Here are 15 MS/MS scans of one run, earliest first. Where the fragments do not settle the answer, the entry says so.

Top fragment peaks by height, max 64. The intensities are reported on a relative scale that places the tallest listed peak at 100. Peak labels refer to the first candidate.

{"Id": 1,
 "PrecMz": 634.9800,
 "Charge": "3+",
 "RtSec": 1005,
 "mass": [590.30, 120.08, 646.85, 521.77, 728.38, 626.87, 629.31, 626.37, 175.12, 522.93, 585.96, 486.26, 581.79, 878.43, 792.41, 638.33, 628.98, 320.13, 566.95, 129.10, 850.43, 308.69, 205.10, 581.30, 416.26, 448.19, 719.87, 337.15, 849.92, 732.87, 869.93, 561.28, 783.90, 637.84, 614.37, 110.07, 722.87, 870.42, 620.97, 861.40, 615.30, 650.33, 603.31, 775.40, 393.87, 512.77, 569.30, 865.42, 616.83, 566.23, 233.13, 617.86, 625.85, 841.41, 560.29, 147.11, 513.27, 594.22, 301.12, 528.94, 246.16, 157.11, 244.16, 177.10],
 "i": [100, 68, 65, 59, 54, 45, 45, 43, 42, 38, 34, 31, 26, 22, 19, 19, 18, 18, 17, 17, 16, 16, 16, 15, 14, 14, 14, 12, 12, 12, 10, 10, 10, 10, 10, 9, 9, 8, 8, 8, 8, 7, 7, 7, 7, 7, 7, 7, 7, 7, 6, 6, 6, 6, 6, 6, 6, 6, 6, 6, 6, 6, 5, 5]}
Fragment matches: no assignments
Proposed peptides: not identified

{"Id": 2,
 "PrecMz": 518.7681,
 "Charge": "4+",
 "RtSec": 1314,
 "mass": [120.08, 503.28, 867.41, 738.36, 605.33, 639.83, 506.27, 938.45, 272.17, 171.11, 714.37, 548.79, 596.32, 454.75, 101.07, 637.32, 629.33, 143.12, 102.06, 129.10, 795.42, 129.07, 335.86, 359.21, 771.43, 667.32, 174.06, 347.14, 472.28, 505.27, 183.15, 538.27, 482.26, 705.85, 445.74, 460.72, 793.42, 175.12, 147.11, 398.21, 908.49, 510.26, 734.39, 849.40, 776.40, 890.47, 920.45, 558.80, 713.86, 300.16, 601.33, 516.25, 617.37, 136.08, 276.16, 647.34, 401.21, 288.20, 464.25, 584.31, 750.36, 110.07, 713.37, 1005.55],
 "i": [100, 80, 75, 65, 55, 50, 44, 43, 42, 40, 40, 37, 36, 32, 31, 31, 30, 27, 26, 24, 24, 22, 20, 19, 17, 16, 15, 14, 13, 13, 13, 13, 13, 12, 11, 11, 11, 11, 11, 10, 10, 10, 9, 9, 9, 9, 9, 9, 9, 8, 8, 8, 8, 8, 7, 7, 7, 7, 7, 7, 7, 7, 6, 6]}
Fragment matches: no assignments
Proposed peptides: unidentified

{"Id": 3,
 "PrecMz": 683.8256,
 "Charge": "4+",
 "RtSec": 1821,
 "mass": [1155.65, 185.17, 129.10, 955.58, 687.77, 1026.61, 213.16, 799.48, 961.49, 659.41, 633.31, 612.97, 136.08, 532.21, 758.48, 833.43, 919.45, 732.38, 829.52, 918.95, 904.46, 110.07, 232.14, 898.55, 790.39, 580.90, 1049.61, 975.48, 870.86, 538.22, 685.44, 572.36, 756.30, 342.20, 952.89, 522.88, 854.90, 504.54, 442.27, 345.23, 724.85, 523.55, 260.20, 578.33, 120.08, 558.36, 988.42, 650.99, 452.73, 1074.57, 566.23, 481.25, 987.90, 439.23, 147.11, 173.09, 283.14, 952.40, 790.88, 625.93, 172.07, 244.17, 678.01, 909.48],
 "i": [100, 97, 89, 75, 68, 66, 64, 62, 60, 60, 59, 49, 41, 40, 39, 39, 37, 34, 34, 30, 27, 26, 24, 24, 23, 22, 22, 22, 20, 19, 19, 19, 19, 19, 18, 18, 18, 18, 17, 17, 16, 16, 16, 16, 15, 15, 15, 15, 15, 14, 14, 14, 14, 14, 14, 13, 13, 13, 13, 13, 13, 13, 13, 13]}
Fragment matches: y1 at 147.11, y2 at 260.20, y4++ at 244.17, y5 at 558.36, y6 at 659.41, y7 at 758.48, y8 at 829.52, y10 at 1049.61, b2 at 172.07, b15++ at 756.30, b18++ at 870.86, b19++ at 952.40, b20++ at 987.90, y1-H2O at 129.10, Imm-H at 110.07, Imm-Y at 136.08
Proposed peptides:
1. GNGVTYATTPMGADHTAGYAVTANILK plus a calcium ion in place of two protons (+37.947 Da), site not determined (weak, 40%)

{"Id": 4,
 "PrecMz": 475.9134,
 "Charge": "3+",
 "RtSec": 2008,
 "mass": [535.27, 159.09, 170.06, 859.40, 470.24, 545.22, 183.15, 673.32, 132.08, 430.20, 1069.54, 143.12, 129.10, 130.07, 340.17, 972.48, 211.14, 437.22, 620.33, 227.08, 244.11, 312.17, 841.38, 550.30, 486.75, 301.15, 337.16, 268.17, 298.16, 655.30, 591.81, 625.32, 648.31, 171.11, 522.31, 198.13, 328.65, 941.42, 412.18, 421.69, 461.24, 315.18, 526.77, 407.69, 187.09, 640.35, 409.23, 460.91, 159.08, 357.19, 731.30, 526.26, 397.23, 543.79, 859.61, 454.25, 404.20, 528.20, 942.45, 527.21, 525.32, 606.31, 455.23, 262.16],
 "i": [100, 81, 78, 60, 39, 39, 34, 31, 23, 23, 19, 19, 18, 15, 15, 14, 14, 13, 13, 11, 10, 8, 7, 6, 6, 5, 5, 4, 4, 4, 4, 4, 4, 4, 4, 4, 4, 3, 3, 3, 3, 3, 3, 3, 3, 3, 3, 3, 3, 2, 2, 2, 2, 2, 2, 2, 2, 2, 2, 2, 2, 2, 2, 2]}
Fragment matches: no assignments
Proposed peptides: unassigned

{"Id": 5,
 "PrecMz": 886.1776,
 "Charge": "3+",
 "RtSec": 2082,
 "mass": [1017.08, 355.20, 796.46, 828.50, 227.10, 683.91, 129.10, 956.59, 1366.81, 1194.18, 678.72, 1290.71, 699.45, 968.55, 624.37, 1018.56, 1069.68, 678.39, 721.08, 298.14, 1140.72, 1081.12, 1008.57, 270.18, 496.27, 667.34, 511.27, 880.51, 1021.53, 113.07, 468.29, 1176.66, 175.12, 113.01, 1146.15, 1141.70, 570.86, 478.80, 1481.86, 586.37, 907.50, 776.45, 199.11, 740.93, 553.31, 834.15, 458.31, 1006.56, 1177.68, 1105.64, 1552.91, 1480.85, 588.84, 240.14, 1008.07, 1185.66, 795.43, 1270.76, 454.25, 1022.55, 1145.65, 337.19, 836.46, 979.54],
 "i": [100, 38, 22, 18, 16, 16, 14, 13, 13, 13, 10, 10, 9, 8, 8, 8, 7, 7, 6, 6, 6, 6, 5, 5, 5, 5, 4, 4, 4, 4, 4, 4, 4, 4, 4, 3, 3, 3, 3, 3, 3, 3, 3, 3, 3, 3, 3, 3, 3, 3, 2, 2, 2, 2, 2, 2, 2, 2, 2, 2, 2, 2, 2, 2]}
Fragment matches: no assignments
Proposed peptides: no reliable match

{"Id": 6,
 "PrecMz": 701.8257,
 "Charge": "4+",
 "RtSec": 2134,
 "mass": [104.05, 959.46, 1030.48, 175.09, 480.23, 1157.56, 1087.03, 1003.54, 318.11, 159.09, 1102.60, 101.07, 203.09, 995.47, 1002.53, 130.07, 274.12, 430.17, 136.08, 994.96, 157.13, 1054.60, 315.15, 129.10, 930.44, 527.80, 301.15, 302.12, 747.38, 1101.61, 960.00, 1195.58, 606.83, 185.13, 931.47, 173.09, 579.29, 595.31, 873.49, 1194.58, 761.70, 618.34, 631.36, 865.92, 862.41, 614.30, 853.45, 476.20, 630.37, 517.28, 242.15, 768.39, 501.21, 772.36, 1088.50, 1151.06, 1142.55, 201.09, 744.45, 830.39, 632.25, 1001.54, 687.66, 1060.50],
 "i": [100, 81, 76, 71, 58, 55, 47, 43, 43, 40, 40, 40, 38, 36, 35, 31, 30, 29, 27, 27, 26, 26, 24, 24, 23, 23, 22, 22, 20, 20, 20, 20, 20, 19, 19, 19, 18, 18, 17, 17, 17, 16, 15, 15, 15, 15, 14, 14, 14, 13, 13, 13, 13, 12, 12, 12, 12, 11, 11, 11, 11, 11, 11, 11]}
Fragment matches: y7 at 959.46, y7++ at 480.23, y8 at 1060.50, y9 at 1157.56, y9++ at 579.29, y13++ at 830.39, y14++ at 865.92, y15++ at 930.44, y16++ at 994.96, y17++ at 1030.48, y18++ at 1087.03, y19++ at 1151.06, b2 at 203.09, b3 at 318.11, b5 at 632.25, y5-NH3 at 772.36, y19-NH3++ at 1142.55, a2 at 175.09, int(IA-CO) at 157.13, int(AE-CO) at 173.09, int(IA) at 185.13, int(AE) at 201.09, int(QI) at 242.15, int(DW-CO) at 274.12, int(DW) at 302.12, int(WQ) at 315.15, int(DWQ) at 430.17, int(ADWQ) at 501.21, Imm-Q at 101.07, Imm-M at 104.05, Imm-W at 159.09
Proposed peptides:
1. MADWQIAEEAEKNMPTP(+15.99)GE(+14.02)WRER (very weak, 25%)
2. MADWQIAEEAEKNMPTPGE(+14.02)W(+15.99)RER (very weak, 15%)
Localization is not certain.

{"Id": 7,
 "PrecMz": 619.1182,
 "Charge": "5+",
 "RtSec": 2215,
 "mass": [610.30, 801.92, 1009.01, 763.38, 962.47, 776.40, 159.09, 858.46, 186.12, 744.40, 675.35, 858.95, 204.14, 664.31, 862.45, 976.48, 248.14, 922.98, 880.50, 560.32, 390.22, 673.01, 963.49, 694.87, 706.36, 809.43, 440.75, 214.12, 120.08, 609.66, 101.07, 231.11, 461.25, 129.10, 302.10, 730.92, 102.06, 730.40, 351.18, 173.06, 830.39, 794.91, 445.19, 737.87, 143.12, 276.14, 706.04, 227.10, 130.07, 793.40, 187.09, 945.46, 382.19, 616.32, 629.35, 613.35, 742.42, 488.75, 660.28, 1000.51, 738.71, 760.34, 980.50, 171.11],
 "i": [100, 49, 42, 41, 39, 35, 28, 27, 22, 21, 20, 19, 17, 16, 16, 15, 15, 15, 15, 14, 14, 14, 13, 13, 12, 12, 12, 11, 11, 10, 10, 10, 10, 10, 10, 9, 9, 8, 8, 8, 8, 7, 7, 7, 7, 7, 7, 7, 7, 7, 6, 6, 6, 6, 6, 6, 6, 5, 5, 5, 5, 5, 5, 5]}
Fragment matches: y5 at 675.35, y10++ at 629.35, y11++ at 694.87, y12++ at 744.40, y14++ at 858.46, y15++ at 922.98, y16++ at 980.50, y17++ at 1009.01, y17+++ at 673.01, y18+++ at 706.04, b2 at 214.12, b3 at 351.18, b6 at 664.31, b7 at 763.38, b7++ at 382.19, b8 at 862.45, b9 at 976.48, b9++ at 488.75, y1-H2O at 129.10, y3-NH3++ at 187.09, a2 at 186.12, int(GDE) at 302.10, Imm-E at 102.06, y18+++ isotope at 706.36
Proposed peptides:
1. VNHPSEVVNVGDEVD(+14.02)VMVLRVDRENEK (weak, 45%)
2. VNHPSEVVNVGDE(+14.02)VDVMVLRVDRENEK (very weak, 30%)
Localization is not certain.

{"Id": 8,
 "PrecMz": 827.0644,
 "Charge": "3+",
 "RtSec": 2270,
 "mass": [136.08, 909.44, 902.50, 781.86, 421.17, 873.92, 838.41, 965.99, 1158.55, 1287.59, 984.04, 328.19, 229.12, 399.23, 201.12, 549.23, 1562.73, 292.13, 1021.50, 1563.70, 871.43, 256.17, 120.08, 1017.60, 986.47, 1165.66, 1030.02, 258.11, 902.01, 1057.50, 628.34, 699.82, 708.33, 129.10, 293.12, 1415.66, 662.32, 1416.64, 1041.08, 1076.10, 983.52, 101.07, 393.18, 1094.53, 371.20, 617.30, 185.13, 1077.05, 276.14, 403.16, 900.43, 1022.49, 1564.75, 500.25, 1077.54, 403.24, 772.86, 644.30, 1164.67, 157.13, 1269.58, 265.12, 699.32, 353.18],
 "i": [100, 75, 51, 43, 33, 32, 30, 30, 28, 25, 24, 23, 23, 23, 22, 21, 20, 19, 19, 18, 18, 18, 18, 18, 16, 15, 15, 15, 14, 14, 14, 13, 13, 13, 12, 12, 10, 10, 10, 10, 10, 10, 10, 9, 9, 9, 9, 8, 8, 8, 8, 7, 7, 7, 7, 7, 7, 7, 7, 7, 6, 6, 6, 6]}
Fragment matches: y3 at 371.20, y4 at 500.25, y5 at 628.34, y7 at 871.43, y8 at 986.47, y9 at 1057.50, y10 at 1158.55, y11 at 1287.59, y11++ at 644.30, y12 at 1415.66, y12++ at 708.33, y13 at 1562.73, y13++ at 781.86, y14++ at 838.41, y15++ at 873.92, y16++ at 909.44, y17++ at 965.99, y18++ at 1030.02, y19++ at 1094.53, b3 at 292.13, b4 at 421.17, b5 at 549.23, b6 at 662.32, y1-H2O at 129.10, y2-NH3 at 201.12, y11-H2O at 1269.58, y12-H2O++ at 699.32, y12-NH3++ at 699.82, y13-H2O++ at 772.86, y18-NH3++ at 1021.50, b4-H2O at 403.16, b9-NH3 at 900.43, a2 at 101.07, a4 at 393.18, int(IA-CO) at 157.13, int(IA) at 185.13, int(IAA) at 256.17, int(EQ) at 258.11, int(YE-CO) at 265.12, int(FQ) at 276.14, int(YE) at 293.12, int(AAIF) at 403.24, Imm-F at 120.08, Imm-Y at 136.08
Proposed peptides:
1. AGYEQIAAIFQETADNEKEH(+15.99)AK (moderate, 70%)

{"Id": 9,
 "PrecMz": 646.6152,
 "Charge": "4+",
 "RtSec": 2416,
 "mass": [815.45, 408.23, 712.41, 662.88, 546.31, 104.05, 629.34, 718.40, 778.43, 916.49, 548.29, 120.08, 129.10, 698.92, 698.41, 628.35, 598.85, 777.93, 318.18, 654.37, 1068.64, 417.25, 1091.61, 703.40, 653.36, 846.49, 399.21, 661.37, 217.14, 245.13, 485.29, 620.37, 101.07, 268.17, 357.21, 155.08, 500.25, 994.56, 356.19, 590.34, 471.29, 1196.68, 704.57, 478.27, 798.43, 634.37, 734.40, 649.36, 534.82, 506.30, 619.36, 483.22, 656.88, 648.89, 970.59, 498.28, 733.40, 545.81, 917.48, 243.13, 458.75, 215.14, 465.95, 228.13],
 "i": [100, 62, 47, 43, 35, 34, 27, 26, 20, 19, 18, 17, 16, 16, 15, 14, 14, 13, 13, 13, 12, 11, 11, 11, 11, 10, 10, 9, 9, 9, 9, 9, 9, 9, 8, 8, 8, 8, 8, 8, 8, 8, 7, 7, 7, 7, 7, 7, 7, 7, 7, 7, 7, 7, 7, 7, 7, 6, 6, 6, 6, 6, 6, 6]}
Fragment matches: y3 at 318.18, y4 at 417.25, y5 at 548.29, y6 at 661.37, y7 at 718.40, y8 at 815.45, y8++ at 408.23, y9 at 916.49, y9++ at 458.75, b3 at 357.21, b8++ at 485.29, b9 at 1068.64, b9++ at 534.82, b10 at 1196.68, b10++ at 598.85, b11++ at 634.37, b12++ at 662.88, b13++ at 712.41, b14++ at 777.93, b16+++ at 590.34, y1-H2O at 129.10, y8-NH3 at 798.43, y10-H2O++ at 506.30, b12-NH3++ at 654.37, b13-H2O++ at 703.40, int(PG) at 155.08, int(LT) at 215.14, int(ML-CO) at 217.14, int(VQ) at 228.13, int(LD(+14.02)) at 243.13, int(ML) at 245.13, int(PGL) at 268.17, int(PGLM) at 399.21, int(PGLMV) at 498.28, Imm-Q at 101.07, Imm-M at 104.05, b14++ isotope at 778.43
Proposed peptides:
1. KVEKLD(+14.02)EIVQAGVMLTPGLMVNGK (weak, 50%)
2. KVEKLDE(+14.02)IVQAGVMLTPGLMVNGK (very weak, 20%)
3. KVEK(+14.02)LDEIVQAGVMLTPGLMVNGK (very weak, 15%)
Localization is not certain.
From protein: Thioredoxin family protein (GFC01_01020, A0A6N7IMN0)

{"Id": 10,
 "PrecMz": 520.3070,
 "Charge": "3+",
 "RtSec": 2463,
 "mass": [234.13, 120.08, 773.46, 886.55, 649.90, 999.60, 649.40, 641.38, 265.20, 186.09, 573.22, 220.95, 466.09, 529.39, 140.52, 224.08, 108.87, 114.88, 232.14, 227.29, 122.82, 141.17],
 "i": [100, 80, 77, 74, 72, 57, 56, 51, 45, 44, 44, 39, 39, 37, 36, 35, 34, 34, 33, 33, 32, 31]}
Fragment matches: y4 at 529.39, y4++ at 265.20, y6 at 773.46, y7 at 886.55, y11++ at 649.40, a2 at 234.13, int(AN) at 186.09, Imm-F at 120.08, y11++ isotope at 649.90
Proposed peptides:
1. NFANLLLEDVK(+14.02)IR (very weak, 25%)
2. NFANLLLED(+14.02)VKIR (very weak, 5%)
Localization is not certain.

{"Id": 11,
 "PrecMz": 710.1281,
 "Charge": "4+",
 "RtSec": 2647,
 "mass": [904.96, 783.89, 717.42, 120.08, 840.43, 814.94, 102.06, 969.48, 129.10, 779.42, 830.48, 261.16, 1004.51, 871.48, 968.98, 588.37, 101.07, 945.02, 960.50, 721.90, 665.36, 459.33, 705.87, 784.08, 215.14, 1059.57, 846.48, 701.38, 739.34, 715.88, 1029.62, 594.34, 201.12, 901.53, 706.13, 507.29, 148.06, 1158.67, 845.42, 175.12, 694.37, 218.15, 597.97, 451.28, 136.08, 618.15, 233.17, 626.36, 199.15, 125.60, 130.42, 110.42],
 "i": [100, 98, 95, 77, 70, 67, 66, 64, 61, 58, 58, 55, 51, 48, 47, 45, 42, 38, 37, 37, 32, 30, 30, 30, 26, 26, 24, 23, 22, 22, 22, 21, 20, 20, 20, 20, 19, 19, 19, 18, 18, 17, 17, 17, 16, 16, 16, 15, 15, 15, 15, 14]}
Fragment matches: y2 at 218.15, y4 at 459.33, y5 at 588.37, y6 at 717.42, y8 at 901.53, y8++ at 451.28, y9 at 1029.62, y10 at 1158.67, b14++ at 783.89, b15++ at 840.43, b16++ at 904.96, b17++ at 968.98, b18++ at 1004.51, y1-H2O at 129.10, y2-NH3 at 201.12, parent-NH3++++ at 705.87, Imm-Q at 101.07, Imm-E at 102.06, Imm-F at 120.08, parent-NH3++++ isotope at 706.13, b17++ isotope at 969.48
Proposed peptides:
1. N(+0.98)GEGIQHIAFRVENLEQALEELKAK (weak, 55%)
2. NGEGIQHIAFRVEN(+0.98)LEQALEELKAK (very weak, 15%)
3. NGEGIQ(+0.98)HIAFRVENLEQALEELKAK (very weak, 5%)
Localization is not certain.

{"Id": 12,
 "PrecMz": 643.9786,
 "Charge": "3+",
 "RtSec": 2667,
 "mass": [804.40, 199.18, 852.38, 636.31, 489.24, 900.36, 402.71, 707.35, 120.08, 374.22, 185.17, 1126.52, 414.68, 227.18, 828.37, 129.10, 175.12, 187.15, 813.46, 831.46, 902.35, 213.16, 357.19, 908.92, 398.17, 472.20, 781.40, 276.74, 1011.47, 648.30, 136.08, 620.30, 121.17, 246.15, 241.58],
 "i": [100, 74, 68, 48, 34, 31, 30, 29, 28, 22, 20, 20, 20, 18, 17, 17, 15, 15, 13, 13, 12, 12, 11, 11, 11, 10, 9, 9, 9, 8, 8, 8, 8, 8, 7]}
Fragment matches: y1 at 175.12, y3 at 374.22, y4 at 489.24, y5 at 636.31, y6 at 707.35, y7 at 804.40, y7++ at 402.71, y15++ at 852.38, y16++ at 908.92, b2 at 227.18, b10 at 1126.52, y3-NH3 at 357.19, a2 at 199.18, Imm-F at 120.08
Proposed peptides:
1. LIGPQDFFADPAFDQAR with a sodium ion in place of a proton (+21.982 Da) (unlocalised) (strong, 90%)
From protein: Fructose-1,6-bisphosphate aldolase/phosphatase (fbp, A0A1M6EZI1)

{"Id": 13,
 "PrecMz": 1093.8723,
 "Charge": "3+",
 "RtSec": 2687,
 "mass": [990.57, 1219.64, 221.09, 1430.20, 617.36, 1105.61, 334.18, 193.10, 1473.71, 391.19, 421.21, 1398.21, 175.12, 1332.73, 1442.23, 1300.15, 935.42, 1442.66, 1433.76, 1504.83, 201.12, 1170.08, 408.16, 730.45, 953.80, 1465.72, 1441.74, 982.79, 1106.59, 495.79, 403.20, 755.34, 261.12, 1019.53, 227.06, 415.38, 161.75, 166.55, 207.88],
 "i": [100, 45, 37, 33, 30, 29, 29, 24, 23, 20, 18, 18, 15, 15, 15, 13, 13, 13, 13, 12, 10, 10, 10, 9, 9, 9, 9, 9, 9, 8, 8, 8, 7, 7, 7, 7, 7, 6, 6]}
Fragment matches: no assignments
Proposed peptides: no confident match

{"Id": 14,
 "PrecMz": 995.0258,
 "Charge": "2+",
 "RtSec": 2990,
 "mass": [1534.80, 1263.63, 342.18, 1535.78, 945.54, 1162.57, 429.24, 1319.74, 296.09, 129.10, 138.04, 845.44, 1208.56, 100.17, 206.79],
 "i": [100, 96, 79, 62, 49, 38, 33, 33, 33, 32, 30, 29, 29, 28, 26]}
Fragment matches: y10 at 1162.57, y11 at 1263.63, y14 at 1534.80, b3 at 342.18
Proposed peptides:
1. VNQIGTLTETLEAID(+14.02)MAR (very weak, 20%)
2. VNQIGTLTETLE(+14.02)AIDMAR (very weak, 10%)
3. VNQIGTLTE(+14.02)TLEAIDMAR (very weak, 10%)
Localization is not certain.

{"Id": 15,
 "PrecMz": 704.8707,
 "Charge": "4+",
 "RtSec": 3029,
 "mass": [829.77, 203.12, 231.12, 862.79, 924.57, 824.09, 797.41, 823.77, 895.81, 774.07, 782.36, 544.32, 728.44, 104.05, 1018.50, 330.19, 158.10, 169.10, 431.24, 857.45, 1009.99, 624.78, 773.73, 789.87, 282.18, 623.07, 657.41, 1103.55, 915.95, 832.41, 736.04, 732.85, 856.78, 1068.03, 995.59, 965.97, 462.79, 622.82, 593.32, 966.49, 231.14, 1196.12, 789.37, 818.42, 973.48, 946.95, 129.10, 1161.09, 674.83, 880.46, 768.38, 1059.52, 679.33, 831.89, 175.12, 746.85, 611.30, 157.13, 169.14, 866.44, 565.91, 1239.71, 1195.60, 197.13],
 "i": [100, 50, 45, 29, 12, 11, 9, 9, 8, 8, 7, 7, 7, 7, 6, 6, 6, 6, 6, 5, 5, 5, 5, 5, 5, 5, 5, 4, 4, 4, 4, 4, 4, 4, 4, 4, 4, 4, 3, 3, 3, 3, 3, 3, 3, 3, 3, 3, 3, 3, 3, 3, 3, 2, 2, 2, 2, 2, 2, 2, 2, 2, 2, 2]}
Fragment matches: y1 at 175.12, y4 at 431.24, y5 at 544.32, y6 at 657.41, y7 at 728.44, y9 at 924.57, y9++ at 462.79, y10 at 995.59, y12 at 1239.71, y21++ at 1018.50, y22++ at 1068.03, y23++ at 1103.55, b2 at 231.12, b3 at 330.19, y20-H2O++ at 965.97, y20-NH3++ at 966.49, y21-NH3++ at 1009.99, y22-NH3++ at 1059.52, a2 at 203.12, int(PAL) at 282.18, Imm-M at 104.05
Proposed peptides:
1. MVVPALAVSGDGLSGANPFAPVAIINAAR and a calcium ion in place of two protons (+37.947 Da), position not fixed by the fragments (strong, 90%)
From protein: Formate dehydrogenase subunit beta (SAMN02745219_00997, A0A1M6DTW8)

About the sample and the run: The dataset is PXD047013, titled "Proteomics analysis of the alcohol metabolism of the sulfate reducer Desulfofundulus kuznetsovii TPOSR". Sampled organism(s): Desulfofundulus sp. TPOSR. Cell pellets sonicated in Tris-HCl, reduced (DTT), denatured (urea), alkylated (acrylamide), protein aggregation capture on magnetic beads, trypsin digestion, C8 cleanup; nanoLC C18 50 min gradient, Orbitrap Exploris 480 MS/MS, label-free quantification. Experimental condition: strain: TPOSR (DSM 110707); genome: GCF_011393055.1; material: cells; treatment: lactate (20 mM) as electron donor; time: mid-exponential phase. Cleaved with trypsin. For these measurements the instrument was Orbitrap Exploris 480 and fragmentation was done by HCD.